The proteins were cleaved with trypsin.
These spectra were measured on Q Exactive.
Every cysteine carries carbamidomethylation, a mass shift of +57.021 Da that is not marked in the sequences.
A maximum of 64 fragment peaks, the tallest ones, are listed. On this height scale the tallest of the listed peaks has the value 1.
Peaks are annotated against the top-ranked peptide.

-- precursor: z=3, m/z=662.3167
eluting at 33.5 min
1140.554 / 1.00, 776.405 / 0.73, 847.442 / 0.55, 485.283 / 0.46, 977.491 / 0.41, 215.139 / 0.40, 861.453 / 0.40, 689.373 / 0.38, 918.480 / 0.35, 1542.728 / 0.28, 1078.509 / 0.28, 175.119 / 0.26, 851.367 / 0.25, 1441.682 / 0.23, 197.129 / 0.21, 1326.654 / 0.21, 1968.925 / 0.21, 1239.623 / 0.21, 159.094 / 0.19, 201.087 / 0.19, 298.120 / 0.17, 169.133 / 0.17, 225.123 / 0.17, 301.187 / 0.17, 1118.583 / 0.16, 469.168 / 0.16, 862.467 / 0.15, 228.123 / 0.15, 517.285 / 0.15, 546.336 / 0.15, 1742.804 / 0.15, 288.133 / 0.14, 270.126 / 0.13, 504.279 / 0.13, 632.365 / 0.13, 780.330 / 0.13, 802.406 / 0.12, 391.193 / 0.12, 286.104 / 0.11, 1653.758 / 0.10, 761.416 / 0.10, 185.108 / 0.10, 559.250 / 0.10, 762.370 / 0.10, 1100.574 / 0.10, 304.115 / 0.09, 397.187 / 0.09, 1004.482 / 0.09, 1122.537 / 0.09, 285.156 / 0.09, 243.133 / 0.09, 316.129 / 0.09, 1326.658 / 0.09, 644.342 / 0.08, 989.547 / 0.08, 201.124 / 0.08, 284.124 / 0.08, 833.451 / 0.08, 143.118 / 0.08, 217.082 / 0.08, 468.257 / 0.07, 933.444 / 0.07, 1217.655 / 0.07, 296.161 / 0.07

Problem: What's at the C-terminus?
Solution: That is arginine (R).

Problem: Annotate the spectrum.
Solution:
175.119 → y1 +R
391.193 → y3 +SE
504.279 → y4 +L
761.416 → y6 +EK
862.467 → y7 +T
977.491 → y8 +D
1140.554 → y9 +Y
1239.623 → y10 +V
1326.654 → y11 +S
1441.682 → y12 +D
1542.728 → y13 +T
1742.804 → y15 +AE
243.133 → b2 +EL
1122.537 → y9-18
1653.758 → y14-18
225.123 → b2-18
296.161 → b3-18
215.139 → a2
286.104 → TDS-18 internal
304.115 → TDS internal

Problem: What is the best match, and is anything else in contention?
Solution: ELAETDSVYDTEKLSER
How sure: near certain, 99%